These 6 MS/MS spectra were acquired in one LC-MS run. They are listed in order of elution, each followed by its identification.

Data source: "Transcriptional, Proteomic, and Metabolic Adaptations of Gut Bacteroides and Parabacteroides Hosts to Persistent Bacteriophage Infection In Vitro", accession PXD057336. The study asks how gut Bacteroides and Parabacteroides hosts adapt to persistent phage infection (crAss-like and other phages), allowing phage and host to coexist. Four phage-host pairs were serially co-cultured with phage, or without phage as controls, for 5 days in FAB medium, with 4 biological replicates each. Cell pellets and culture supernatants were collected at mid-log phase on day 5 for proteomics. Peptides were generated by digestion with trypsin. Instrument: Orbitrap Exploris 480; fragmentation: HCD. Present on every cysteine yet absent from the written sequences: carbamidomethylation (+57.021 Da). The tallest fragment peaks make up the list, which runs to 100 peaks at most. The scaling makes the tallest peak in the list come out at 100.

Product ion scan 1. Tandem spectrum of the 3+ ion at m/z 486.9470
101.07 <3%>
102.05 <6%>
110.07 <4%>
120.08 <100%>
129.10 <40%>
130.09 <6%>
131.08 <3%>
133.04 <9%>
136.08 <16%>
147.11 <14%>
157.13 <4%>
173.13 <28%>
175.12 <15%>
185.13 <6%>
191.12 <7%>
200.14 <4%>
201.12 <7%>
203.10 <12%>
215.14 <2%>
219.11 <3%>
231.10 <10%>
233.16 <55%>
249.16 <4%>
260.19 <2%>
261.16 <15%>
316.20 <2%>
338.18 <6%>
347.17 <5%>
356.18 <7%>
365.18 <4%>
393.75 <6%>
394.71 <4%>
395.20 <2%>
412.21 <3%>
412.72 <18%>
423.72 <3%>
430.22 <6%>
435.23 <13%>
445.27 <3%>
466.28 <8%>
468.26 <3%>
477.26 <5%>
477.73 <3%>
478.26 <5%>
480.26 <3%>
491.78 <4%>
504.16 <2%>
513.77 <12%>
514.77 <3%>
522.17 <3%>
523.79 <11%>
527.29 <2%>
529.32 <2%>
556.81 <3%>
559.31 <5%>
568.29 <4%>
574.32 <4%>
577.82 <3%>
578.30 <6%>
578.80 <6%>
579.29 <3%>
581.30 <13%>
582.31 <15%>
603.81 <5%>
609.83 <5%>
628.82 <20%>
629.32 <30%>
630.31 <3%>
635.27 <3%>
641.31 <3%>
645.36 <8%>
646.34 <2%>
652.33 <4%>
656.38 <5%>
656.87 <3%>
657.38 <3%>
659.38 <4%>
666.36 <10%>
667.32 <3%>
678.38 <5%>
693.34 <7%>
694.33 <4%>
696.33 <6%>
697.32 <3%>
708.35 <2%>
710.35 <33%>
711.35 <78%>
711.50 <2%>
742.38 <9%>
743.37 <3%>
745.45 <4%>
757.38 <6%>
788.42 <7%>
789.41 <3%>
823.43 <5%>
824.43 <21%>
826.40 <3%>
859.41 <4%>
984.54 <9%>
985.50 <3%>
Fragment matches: 102.05 imm(E) | 120.08 imm(F) | 129.10 y1-H2O | 130.09 y1-NH3 | 147.11 y1 | 191.12 a2 | 219.11 b2 | 260.19 y2 | 445.27 y4 | 574.32 y5 | 645.36 y6 | 656.38 y12²⁺ | 656.87 b12²⁺ | 984.54 y9
Assignment: FAKKPEIAEANIK
ID confidence: 0.99
Formula: C67H111N17O19 | Precursor mass error: -3.5 ppm | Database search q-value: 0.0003 | Observed mass: 1457.819 Da | Residues whose order the peaks leave open: P5-I7, A10-N11

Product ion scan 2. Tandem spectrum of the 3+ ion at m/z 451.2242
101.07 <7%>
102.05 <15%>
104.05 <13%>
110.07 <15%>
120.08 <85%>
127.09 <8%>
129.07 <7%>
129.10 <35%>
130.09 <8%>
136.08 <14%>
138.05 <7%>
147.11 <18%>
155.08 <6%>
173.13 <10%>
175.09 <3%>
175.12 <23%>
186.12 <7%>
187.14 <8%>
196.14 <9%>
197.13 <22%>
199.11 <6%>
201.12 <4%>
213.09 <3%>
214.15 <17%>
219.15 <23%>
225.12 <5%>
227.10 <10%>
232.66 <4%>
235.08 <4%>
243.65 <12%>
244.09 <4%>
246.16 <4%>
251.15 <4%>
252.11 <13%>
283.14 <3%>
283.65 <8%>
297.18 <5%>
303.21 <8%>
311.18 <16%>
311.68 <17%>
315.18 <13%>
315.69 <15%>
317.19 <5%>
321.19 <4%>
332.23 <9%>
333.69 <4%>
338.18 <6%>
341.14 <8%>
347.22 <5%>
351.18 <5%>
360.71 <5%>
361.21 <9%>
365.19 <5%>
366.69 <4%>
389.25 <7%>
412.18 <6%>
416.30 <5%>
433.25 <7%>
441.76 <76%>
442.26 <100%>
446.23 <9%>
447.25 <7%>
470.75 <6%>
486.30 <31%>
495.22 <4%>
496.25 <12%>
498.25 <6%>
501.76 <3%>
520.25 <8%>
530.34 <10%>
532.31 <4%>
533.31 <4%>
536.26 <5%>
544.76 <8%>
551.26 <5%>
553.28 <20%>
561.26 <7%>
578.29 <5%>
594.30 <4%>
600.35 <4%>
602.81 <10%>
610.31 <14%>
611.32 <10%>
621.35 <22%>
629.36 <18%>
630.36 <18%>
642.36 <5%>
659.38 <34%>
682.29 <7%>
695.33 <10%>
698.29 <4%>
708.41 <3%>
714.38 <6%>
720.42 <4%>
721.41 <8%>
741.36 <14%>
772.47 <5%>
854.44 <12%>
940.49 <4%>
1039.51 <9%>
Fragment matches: 101.07 a2 | 102.05 imm(E) | 129.07 b2 | 175.12 y1 | 186.12 y3-H2O²⁺ | 243.65 y4²⁺ | 283.14 b4 | 389.25 y3 | 412.18 b5 | 470.75 y8²⁺ | 486.30 y4 | 600.35 y5 | 714.38 y6 | 940.49 y8
Assignment: AGGPEPENNPTLR
ID confidence: 0.90
Formula: C56H90N18O21 | Precursor mass error: -1.5 ppm | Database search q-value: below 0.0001 | Observed mass: 1350.651 Da | Residues whose order the peaks leave open: A1-G2, G3-P4, P6-E7, T11-L12
Probable co-eluting peptide: TVHIEDPDEAAR (3+, m/z 451.55): 201.12 b2 | 246.16 y2 | 317.19 y3 | 338.18 b3 | 446.23 y4 | 561.26 y5 | 695.33 b6

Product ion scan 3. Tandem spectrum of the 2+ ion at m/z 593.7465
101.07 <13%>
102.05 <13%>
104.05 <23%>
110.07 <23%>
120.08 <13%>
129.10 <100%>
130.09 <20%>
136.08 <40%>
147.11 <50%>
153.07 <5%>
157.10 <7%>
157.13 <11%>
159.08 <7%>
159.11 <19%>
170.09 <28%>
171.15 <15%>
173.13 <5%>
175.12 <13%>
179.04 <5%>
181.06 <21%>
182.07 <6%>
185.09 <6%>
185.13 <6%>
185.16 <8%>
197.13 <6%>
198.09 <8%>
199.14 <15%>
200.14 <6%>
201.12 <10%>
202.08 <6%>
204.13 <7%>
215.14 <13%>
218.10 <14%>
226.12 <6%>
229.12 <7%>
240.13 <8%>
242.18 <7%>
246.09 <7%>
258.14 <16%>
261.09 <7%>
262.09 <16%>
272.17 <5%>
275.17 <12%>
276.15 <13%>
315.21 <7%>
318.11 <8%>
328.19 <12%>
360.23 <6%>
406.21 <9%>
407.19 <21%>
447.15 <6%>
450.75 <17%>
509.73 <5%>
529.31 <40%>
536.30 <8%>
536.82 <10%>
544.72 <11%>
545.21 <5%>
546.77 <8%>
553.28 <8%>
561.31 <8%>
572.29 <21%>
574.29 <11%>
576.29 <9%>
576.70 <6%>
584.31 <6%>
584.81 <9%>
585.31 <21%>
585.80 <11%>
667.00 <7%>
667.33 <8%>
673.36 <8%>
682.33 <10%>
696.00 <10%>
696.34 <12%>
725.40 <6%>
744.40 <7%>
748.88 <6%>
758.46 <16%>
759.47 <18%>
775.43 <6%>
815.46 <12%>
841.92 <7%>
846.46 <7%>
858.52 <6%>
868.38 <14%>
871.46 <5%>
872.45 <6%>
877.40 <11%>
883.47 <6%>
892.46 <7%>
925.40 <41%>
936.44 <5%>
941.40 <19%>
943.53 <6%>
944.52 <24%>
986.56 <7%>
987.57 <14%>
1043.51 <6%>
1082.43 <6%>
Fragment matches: 101.07 imm(Q) | 102.05 imm(E) | 104.05 imm(M) | 120.08 imm(F) | 129.10 y1-H2O | 130.09 y1-NH3 | 147.11 y1 | 198.09 b2-CH4SO | 258.14 y2-NH3 | 262.09 b2 | 275.17 y2 | 406.21 y3 | 553.28 y4 | 682.33 y5 | 868.38 y7 | 925.40 y8
Assignment: NM(+15.99)GGEEFMQK
ID confidence: 0.99
Formula: C48H75N13O18S2 | Precursor mass error: -0.8 ppm | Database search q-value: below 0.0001 | Observed mass: 1185.478 Da | Residues whose order the peaks leave open: N1-M2, G4-E5

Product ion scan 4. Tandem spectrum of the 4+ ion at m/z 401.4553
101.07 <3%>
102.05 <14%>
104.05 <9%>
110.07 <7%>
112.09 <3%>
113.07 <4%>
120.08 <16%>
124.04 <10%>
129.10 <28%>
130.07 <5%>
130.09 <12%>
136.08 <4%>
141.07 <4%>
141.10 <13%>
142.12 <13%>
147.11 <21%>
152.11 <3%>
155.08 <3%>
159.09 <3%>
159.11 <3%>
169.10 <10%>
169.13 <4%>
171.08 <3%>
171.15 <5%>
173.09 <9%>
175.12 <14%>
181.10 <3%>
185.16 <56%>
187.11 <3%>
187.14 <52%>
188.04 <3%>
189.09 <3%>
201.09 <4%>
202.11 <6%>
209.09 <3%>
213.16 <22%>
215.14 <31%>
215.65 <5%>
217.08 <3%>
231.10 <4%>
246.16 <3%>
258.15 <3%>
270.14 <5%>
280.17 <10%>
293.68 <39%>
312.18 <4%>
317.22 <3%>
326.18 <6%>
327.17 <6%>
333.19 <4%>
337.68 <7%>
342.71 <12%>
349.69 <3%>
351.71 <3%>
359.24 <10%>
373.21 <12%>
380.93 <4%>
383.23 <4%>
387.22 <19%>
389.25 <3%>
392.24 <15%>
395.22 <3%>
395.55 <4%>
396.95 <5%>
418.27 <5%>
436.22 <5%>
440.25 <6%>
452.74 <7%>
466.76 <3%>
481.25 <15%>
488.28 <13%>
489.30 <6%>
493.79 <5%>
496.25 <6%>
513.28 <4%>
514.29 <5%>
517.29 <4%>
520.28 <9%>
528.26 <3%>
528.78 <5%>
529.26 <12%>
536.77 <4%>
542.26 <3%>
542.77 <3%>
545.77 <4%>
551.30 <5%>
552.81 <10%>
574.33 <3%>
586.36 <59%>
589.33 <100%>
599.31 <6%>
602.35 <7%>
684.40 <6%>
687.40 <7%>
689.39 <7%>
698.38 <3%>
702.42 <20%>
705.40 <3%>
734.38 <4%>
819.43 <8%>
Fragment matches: 101.07 a1 | 102.05 imm(E) | 104.05 imm(M) | 112.09 imm(R-NH3) | 175.12 y1 | 215.65 y3²⁺ | 280.17 y4²⁺ | 337.68 y5²⁺ | 387.22 y6²⁺ | 396.95 p-H2O⁴⁺ | 452.74 y7²⁺ | 481.25 y8²⁺ | 496.25 b4-NH3 | 513.28 b4 | 536.77 y9-H2O²⁺ | 545.77 y9²⁺
Assignment: QRLDEGMVDEVRR
ID confidence: 0.90
Formula: C64H111N23O23S | Precursor mass error: -1.4 ppm | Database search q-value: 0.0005 | Observed mass: 1601.792 Da | Residues whose order the peaks leave open: Q1-D4, V11-R12

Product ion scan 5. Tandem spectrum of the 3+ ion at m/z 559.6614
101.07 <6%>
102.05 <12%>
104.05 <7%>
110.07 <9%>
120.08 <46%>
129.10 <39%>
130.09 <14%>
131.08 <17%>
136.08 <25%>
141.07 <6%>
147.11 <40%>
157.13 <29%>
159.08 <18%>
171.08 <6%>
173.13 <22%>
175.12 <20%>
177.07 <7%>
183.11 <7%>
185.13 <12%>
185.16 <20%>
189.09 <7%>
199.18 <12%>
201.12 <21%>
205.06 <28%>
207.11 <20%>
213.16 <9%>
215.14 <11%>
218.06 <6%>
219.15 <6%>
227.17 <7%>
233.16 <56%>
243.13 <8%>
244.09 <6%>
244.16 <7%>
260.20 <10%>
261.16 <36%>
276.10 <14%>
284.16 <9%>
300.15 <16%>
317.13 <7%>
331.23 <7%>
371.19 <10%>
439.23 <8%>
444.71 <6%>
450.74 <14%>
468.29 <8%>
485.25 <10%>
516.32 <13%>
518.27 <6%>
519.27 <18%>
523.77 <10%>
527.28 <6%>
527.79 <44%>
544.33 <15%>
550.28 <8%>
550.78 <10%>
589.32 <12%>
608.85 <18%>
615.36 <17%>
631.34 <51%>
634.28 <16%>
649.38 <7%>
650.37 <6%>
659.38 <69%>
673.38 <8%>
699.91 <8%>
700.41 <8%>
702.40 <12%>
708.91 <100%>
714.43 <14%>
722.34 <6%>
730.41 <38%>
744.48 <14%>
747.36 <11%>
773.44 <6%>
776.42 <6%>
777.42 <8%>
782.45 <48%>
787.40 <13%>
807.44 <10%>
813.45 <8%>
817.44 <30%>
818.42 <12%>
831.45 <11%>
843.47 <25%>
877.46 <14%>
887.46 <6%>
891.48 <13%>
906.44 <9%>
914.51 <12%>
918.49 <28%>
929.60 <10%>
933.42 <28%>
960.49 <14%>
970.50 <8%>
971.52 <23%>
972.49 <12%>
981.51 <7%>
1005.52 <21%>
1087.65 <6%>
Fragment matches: 102.05 imm(E) | 120.08 imm(F) | 175.12 y1 | 233.16 a2 | 261.16 b2 | 544.33 y10²⁺ | 608.85 y11²⁺ | 650.37 y12-H2O²⁺ | 659.38 y12²⁺ | 699.91 y13-H2O²⁺ | 700.41 y13-NH3²⁺ | 708.91 y13²⁺ | 744.48 y6 | 773.44 y14-H2O²⁺ | 782.45 y14²⁺ | 787.40 b8-H2O | 929.60 y8 | 1087.65 y10
Assignment: IFVTEGTGKITINKR
ID confidence: 0.99
Formula: C75H129N21O22 | Precursor mass error: +0.2 ppm | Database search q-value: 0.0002 | Protein: Small ribosomal subunit protein uS9 (rpsI, A0A139LT84) | Residues: 17-31 | Organism: Bacteroides intestinalis | Observed mass: 1675.962 Da | Residues whose order the peaks leave open: G6-T7, G8-K9, I10-K14
Probable co-eluting peptide: M(+15.99)GAEVFHALK (2+, m/z 559.78): 147.11 y1 | 205.06 b2 | 260.20 y2 | 276.10 b3 | 331.23 y3 | 468.29 y4 | 615.36 y5 | 714.43 y6 | 843.47 y7 | 914.51 y8

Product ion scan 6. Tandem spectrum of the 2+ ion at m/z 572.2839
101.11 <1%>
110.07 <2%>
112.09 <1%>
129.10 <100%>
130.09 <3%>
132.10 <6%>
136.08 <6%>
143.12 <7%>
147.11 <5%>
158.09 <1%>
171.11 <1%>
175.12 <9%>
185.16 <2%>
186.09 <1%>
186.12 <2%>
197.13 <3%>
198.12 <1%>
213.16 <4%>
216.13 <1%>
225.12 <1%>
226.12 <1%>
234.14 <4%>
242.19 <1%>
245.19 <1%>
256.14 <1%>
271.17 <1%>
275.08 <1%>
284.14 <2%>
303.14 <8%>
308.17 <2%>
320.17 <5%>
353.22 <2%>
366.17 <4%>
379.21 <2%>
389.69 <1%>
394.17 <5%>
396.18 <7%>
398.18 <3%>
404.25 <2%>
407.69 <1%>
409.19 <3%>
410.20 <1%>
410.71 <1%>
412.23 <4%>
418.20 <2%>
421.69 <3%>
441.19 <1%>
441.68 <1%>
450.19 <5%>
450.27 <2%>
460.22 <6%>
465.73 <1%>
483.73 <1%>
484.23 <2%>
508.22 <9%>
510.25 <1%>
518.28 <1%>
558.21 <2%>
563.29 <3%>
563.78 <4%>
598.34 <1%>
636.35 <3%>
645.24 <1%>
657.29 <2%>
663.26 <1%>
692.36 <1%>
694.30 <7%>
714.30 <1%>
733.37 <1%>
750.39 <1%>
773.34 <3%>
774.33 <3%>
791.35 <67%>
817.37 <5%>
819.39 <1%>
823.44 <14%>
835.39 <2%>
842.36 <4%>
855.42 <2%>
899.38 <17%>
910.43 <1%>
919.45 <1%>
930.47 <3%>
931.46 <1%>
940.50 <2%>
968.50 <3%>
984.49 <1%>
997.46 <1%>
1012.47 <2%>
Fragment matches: 101.11 imm(K) | 129.10 y1-H2O | 130.09 y1-NH3 | 147.11 y1 | 197.13 a2 | 216.13 y2-H2O | 225.12 b2 | 234.14 y2 | 353.22 b3 | 394.17 y3 | 396.18 y6²⁺ | 398.18 int(PWN) | 412.23 int(KPW) | 450.27 b4 | 460.22 y7²⁺ | 508.22 y4 | 558.21 int(PWNC) | 563.78 p-NH3²⁺ | 636.35 b5 | 645.24 int(PWNCS) | 694.30 y5 | 733.37 b6-NH3 | 750.39 b6 | 773.34 y6-H2O | 791.35 y6 | 910.43 b7 | 919.45 y7 | 997.46 b8
Assignment: (-17.03)-QLKPWNCSK
ID confidence: 0.99
Formula: C51H78N14O14S | Precursor mass error: -0.9 ppm | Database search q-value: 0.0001 | Observed mass: 1142.553 Da | Residues whose order the peaks leave open: Q1-L2
Probable co-eluting peptide: VAHAMM(+15.99)GQGII (2+, m/z 572.28): 132.10 y1 | 171.11 b2 | 245.19 y2 | 379.21 b4 | 510.25 b5 | 657.29 b6 | 714.30 b7 | 842.36 b8 | 899.38 b9 | 1012.47 b10